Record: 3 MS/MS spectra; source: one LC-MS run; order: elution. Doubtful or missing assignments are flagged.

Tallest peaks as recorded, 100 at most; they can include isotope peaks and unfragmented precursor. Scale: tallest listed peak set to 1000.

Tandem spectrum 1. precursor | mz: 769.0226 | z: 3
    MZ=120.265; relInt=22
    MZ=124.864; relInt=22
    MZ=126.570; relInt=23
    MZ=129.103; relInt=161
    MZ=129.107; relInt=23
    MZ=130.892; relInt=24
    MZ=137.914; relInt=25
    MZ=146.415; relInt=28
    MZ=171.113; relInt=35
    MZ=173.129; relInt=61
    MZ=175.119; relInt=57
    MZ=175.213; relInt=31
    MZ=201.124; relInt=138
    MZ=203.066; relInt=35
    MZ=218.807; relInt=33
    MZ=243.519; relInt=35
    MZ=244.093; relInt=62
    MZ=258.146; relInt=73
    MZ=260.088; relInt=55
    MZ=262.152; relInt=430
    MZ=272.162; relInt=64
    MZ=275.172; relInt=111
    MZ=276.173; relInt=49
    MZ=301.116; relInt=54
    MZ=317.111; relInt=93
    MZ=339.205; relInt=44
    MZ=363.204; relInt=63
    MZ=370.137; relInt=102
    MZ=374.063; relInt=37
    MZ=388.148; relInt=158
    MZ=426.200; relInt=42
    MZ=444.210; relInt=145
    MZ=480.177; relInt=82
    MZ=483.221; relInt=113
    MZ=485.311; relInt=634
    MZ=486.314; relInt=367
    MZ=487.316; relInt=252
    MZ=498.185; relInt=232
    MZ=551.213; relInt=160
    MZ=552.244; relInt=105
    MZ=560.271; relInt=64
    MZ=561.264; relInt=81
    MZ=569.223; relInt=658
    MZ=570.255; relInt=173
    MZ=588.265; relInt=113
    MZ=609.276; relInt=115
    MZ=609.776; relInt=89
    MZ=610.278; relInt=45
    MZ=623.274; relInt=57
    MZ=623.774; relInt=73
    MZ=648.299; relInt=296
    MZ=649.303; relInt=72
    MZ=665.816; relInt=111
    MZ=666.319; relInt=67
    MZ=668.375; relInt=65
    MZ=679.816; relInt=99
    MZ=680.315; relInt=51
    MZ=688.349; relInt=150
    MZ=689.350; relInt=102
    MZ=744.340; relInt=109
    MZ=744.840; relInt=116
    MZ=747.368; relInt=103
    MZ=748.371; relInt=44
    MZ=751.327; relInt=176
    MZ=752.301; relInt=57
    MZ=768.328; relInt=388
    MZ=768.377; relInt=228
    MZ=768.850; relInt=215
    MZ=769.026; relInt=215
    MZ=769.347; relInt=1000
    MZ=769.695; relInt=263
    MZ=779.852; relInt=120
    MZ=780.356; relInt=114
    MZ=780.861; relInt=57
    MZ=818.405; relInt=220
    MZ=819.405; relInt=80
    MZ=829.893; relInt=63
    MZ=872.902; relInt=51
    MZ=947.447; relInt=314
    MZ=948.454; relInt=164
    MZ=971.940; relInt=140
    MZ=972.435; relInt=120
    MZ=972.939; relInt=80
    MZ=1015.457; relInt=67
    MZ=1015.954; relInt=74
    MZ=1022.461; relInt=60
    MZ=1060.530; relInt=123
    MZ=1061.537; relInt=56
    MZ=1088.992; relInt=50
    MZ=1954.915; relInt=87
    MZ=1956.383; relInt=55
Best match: KFSPSHSSM[Oxidation]SH[Oxidation]LEAVSPSDSR (prob. 30%) / KFSPSH[Oxidation]SSM[Oxidation]SHLEAVSPSDSR (prob. 30%) / KFSP[Oxidation]SHSSM[Oxidation]SHLEAVSPSDSR (prob. 10%)
Same sequence; the site is what is uncertain.
Peak labels for the first candidate:
262.152	y2
947.447	y9
648.299	y6
818.405	y8
769.026	prec+++
948.454	y9 13C
971.940	y18++
1060.530	y10
779.852	b14++
972.435	y18++ 13C
744.840	b13++ 13C
780.356	b14++ 13C
483.221	int(SH[Oxidation]LE)
744.340	b13++
747.368	y7
679.816	b12++
561.264	y5
819.405	y8 13C
972.939	y18++ 13C2
1015.954	y19++ 13C
258.146	int(AVS)
623.774	b11++ 13C
649.303	y6 13C
1015.457	y19++
363.204	b3
1022.461	b19++
780.861	b14++ 13C2
175.119	y1
623.274	b11++
1061.537	y10 13C
680.315	b12++ 13C
872.902	b16++
1088.992	y20++
748.371	y7 13C

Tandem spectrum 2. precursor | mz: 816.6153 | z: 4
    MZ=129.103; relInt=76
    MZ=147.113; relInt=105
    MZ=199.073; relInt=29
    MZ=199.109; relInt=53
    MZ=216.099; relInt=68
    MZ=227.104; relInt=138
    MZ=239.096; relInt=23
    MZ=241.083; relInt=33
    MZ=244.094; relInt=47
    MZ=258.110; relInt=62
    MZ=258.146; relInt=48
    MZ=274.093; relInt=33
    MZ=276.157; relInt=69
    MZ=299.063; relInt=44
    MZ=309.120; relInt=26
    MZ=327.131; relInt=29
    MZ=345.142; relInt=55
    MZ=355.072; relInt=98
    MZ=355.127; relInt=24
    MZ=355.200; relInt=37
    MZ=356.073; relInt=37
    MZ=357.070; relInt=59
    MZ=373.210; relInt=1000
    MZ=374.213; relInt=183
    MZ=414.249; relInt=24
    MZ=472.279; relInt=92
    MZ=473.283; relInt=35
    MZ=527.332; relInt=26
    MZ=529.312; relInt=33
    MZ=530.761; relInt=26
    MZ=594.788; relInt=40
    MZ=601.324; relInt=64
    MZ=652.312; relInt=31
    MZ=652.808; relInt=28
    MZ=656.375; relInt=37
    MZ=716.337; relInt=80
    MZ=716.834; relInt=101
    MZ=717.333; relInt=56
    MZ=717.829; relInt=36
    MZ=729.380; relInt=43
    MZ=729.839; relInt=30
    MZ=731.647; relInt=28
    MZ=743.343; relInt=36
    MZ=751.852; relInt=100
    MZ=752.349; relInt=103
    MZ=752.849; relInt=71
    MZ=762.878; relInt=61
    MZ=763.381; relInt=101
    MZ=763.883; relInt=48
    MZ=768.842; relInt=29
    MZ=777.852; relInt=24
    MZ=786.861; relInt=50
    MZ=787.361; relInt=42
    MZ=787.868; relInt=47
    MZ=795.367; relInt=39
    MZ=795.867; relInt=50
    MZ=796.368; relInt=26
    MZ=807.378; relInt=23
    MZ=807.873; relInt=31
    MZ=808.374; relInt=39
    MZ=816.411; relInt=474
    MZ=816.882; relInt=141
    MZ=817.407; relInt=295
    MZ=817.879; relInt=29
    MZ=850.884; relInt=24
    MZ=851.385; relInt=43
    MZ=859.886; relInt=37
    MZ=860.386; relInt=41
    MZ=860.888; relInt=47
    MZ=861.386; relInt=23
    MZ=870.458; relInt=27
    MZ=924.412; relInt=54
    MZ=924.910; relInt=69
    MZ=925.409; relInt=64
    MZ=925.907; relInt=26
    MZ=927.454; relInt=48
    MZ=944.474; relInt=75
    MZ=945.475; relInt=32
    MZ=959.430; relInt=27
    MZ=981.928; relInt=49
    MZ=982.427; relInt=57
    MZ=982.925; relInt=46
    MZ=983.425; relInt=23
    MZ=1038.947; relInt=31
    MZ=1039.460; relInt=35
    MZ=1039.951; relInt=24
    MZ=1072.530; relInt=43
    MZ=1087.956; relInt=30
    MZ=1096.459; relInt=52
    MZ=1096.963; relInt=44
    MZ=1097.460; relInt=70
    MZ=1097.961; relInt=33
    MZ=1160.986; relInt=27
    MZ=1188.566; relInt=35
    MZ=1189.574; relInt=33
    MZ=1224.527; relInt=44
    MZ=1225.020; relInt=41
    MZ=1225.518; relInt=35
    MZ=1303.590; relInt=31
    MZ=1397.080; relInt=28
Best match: RKELEM[Oxidation]EQQNEASEEN[Deamidated]NDQQSQEVPEK (prob. 75%) / RKELEM[Oxidation]EQQN[Deamidated]EASEENNDQQSQEVPEK (prob. 10%) / RKELEM[Oxidation]EQQNEASEENN[Deamidated]DQQSQEVPEK (prob. 10%)
Same sequence; the site is what is uncertain.
Peak labels for the first candidate:
373.210	y3
374.213	y3 13C
227.104	int(PE)
147.113	y1
752.349	b12++ 13C
716.834	b11++ 13C
751.852	b12++
472.279	y4
716.337	b11++
129.103	y1-H2O
944.474	y8
752.849	b12++ 13C2
1097.460	b18++ 13C2
276.157	y2
924.910	b15++ 13C
216.099	int(QS)
601.324	y5
925.409	b15++ 13C2
258.110	int(EQ)
982.427	b16++ 13C
717.333	b11++ 13C2
345.142	int(SQE)
924.412	b15++
199.109	int(PE-CO)
1096.459	b18++
786.861	b13-NH3++
795.867	b13++ 13C
981.928	b16++
258.146	y2-H2O
927.454	y8-NH3
860.888	b14++ 13C2
244.094	int(NE)
787.868	b13-NH3++ 13C2
982.925	b16++ 13C2
1096.963	b18++ 13C
1224.527	b20++
729.380	y6
1072.530	y9
851.385	b14-NH3++
787.361	b13-NH3++ 13C
1225.020	b20++ 13C
860.386	b14++ 13C
594.788	b9++
795.367	b13++
859.886	b14++
656.375	b5
355.200	y3-H2O
743.343	b12-NH3++
717.829	b11++ 13C3
1225.518	b20++ 13C2
1188.566	b9
473.283	y4 13C
1097.961	b18++ 13C3
1189.574	b9 13C
945.475	y8 13C
1038.947	b17++
1087.956	b18-NH3++
327.131	int(SQE-H2O)
527.332	b4
925.907	b15++ 13C3
530.761	b8++
796.368	b13++ 13C2
850.884	b14-H2O++
414.249	b3
861.386	b14++ 13C3
983.425	b16++ 13C3

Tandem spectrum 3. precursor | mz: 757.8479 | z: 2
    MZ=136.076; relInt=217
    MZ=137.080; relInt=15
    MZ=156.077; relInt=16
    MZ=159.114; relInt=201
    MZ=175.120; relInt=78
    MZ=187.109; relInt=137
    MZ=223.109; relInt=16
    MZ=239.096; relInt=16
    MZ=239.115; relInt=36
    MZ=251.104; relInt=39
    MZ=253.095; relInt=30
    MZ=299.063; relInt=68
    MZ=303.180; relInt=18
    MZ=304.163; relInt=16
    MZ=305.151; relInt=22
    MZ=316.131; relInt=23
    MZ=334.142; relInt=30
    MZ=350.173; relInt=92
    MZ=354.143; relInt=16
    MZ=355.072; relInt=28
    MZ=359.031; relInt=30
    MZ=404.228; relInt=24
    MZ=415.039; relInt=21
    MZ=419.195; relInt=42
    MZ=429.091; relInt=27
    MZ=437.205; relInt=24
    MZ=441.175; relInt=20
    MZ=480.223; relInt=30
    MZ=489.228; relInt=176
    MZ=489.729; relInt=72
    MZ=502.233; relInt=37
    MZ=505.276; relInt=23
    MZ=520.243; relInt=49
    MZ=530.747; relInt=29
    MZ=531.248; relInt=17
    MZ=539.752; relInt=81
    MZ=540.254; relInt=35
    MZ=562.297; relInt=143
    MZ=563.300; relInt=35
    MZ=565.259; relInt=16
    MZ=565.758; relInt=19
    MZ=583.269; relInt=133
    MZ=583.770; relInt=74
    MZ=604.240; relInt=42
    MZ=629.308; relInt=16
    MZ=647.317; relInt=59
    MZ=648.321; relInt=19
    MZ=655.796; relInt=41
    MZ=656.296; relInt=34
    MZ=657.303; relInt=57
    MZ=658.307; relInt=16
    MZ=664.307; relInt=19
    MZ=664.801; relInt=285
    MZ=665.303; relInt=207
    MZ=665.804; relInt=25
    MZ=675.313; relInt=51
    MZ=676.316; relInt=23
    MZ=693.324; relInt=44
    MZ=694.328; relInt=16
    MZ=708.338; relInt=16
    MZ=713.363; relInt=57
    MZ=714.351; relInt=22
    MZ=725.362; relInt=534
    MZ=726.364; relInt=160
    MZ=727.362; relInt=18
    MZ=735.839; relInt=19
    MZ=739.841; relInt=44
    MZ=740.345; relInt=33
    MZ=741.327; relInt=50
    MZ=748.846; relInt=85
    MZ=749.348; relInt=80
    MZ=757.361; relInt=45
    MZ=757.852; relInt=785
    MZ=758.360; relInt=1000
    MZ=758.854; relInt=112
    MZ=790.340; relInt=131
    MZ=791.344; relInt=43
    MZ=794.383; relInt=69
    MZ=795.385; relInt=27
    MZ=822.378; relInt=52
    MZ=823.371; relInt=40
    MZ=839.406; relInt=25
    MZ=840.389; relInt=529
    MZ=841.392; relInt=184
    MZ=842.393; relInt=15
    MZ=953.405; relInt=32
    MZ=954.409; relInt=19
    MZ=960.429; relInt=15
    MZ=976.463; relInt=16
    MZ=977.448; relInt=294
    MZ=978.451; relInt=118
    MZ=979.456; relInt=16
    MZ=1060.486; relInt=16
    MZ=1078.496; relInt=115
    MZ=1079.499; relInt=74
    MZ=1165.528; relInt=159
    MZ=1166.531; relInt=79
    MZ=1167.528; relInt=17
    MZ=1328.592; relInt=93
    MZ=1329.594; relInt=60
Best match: SVYSTHN[Deamidated]YGTTQR (prob. 99%)
Modifications: deamidation on N7
Calculated mass: 1513.6797 Da
Mass error: +1.0 ppm
Bonds covered: 11 of 12
Peak labels:
758.360	prec++ 13C
757.852	prec++
725.362	y6
840.389	y7
977.448	y8
664.801	y11++
136.076	immonium Y
665.303	y11++ 13C
159.114	a2
841.392	y7 13C
489.228	y8++
726.364	y6 13C
1165.528	y10
562.297	y5
187.109	b2
583.269	y10++
790.340	b7
978.451	y8 13C
1078.496	y9
1328.592	y11
350.173	b3
748.846	prec-H2O++
539.752	y9++
749.348	prec-H2O++ 13C
1166.531	y10 13C
175.120	y1
1079.499	y9 13C
583.770	y10++ 13C
489.729	y8++ 13C
1329.594	y11 13C
647.317	a6
657.303	b6-H2O
822.378	y7-H2O
675.313	b6
520.243	b5-H2O
791.344	b7 13C
419.195	b4-H2O
655.796	y11-H2O++
251.104	int(YS)
239.115	int(TH)
540.254	y9++ 13C
563.300	y5 13C
656.296	y11-H2O++ 13C
953.405	b8
253.095	int(HN[Deamidated])
480.223	y8-H2O++
530.747	y9-H2O++
665.804	y11++ 13C2
437.205	b4
404.228	y3
676.316	b6 13C
505.276	y4
441.175	int(STHN[Deamidated])
954.409	b8 13C
648.321	a6 13C
303.180	y2
727.362	y6 13C2
1167.528	y10 13C2
531.248	y9-H2O++ 13C
658.307	b6-H2O 13C
354.143	int(THN[Deamidated])
1060.486	y9-H2O
708.338	y6-NH3
979.456	y8 13C2
223.109	int(YS-CO)
960.429	y8-NH3
842.393	y7 13C2
137.080	immonium Y 13C

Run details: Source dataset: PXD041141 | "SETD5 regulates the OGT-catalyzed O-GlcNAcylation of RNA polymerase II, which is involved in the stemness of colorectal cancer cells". The origin of the sample is Homo sapiens. The study asks how SETD5 drives stemness of colorectal cancer cells and whether it mediates OGT-catalyzed O-GlcNAcylation of RNA polymerase II. For mass spectrometry, Flag-tagged SETD5 was expressed in HEK293T cells together with OGT under OGA inhibitor (Thiamet-G) treatment, immunoprecipitated, and gel-digested to map its O-GlcNAcylation sites. Anti-FLAG immunoprecipitation of SETD5, SDS-PAGE band excision, in-gel tryptic digestion; nanoLC C18 on an Orbitrap Fusion Lumos with HCD and oxonium-ion-triggered EThcD, data-dependent acquisition. Experimental condition: strain: HEK293T; material: cells, anti-FLAG immunoprecipitate (SETD5 gel band); genotype: Flag-SETD5 and OGT overexpression; treatment: Thiamet-G (OGA inhibitor); extract: anti-FLAG immunoprecipitation, in-gel tryptic digest. The proteins underwent trypsin digestion. Instrument: Orbitrap Fusion Lumos; fragmentation: HCD.